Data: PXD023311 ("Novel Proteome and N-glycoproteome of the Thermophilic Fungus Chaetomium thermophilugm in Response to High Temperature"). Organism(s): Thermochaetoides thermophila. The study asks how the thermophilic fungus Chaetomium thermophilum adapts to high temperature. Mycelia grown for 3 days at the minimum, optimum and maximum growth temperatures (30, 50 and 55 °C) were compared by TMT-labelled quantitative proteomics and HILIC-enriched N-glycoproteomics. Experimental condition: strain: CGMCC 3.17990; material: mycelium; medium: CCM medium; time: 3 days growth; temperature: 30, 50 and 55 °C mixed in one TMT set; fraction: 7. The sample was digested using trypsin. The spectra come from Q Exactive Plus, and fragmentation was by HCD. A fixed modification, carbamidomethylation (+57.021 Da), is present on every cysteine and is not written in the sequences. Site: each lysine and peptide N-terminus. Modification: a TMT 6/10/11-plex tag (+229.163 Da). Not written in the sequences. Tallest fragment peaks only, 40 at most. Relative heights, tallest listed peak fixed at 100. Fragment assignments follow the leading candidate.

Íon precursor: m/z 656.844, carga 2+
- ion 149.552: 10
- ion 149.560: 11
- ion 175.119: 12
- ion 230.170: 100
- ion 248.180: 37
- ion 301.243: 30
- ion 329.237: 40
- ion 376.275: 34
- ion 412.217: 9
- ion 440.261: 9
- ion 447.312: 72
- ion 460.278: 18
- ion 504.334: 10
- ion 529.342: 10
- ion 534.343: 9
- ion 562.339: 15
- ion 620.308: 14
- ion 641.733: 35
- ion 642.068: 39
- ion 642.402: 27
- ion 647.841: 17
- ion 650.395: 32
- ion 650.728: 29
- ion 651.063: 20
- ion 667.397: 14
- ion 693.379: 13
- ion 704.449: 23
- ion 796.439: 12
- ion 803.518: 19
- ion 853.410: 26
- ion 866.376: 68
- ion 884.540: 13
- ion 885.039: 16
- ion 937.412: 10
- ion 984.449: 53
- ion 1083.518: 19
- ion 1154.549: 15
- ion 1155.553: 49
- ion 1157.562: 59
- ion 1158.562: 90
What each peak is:
230.170  tag ion
301.243  a1
329.237  b1
376.275  y1
447.312  y2
460.278  b2
562.339  y3
620.308  b3
647.841  prec-H2O²⁺
693.379  y4
853.410  y5
866.376  b5
937.412  b6
984.449  y6
Possible sequences:
* VMCMDAK, probability 0.99
Modifications: only the fixed ones; Formula: C49[13C]8H99N11[15N]2O15S3; Calculated mass: 1311.6755 Da; Explained intensity: 45%; Bond coverage: 6 of 6; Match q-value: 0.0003; Protein's organism: Chaetomium thermophilum; Measured neutral mass: 1311.673 Da; Stretches of unproven order: none